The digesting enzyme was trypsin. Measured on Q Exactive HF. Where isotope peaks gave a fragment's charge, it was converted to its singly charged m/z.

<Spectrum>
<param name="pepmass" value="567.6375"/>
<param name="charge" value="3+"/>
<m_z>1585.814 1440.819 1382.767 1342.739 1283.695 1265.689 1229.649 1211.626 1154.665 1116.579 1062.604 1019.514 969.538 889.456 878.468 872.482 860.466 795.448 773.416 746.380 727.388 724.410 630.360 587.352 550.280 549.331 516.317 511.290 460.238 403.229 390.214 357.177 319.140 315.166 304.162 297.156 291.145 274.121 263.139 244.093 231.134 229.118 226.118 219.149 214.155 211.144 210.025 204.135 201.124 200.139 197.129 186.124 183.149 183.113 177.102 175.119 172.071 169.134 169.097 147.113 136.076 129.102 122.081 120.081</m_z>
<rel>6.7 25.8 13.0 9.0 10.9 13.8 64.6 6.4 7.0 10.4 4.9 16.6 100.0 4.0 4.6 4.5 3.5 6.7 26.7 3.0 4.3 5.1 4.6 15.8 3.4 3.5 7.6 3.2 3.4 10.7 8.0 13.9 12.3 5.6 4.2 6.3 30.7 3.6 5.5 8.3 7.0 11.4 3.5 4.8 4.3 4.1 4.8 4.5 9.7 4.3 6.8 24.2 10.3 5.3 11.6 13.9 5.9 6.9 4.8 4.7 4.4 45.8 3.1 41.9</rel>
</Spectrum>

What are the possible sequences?
GGGFVEGKPVGEAIVER
Assignment confidence: 99%

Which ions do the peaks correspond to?
120.08	F immonium
172.07	b3
175.12	y1
291.15	a4
297.16	int EGK-H2O
304.16	y2
315.17	int EGK
319.14	b4
357.18	int VGEA
403.23	y3
516.32	y4
587.35	y5
773.42	y7
872.48	y8
969.54	y9
1265.69	y12-H2O
1283.70	y12
1382.77	y13

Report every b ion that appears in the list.
b3 and b4.

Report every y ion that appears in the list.
y1, y2, y3, y4, y5, y7, y8, y9, y12 and y13.

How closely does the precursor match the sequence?
A theoretical m/z of 567.6371 puts the error at +0.8 ppm.